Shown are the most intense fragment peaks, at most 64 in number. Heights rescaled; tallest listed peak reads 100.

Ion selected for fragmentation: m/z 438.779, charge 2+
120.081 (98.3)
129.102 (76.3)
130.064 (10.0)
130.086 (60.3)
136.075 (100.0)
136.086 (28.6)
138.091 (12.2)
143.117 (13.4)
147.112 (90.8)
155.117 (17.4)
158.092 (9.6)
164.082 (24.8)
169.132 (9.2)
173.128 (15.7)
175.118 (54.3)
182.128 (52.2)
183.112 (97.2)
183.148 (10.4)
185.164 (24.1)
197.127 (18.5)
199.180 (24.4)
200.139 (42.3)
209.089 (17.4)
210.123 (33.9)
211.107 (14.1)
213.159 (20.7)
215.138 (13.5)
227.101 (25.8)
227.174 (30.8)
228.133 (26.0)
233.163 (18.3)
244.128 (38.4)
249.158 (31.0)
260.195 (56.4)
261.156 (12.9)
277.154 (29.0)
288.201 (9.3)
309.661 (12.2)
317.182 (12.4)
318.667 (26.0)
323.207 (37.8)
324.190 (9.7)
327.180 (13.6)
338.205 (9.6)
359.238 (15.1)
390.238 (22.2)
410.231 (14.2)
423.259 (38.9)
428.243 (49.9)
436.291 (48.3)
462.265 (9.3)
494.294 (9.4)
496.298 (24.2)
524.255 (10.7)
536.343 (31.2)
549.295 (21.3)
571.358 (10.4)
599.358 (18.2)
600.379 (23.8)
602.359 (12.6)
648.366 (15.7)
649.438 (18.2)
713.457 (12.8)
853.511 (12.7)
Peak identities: y1+ +K = 147.112; y2+ +L = 260.195; y3+ +Y = 423.259; y4+ +L = 536.343; b2+ +QV = 228.133; y1-H2O+ = 129.102; y1-NH3+ = 130.086; b2-H2O+ = 210.123; b2-NH3+ = 211.107; b3-H2O+ = 323.207; b3-NH3+ = 324.190; b4-H2O+ = 436.291; b5-H2O+ = 599.358; a2+ = 200.139; LLY internal = 390.238; imm. Y = 136.075
Best hit: QVLLYLK, probability 0.98
Matched intensity: 39% | Bond coverage: 5 of 6 | From protein: Nucleolar pre-ribosomal-associated protein 1 (Urb1, Q571H0) | Position in protein: 929-935 | Measured neutral mass: 875.543 Da

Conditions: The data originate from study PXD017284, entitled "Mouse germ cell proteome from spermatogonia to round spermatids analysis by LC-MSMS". The sample material stems from Mus musculus. The proteins had been digested by trypsin. Acquisition: HCD on Q Exactive HF.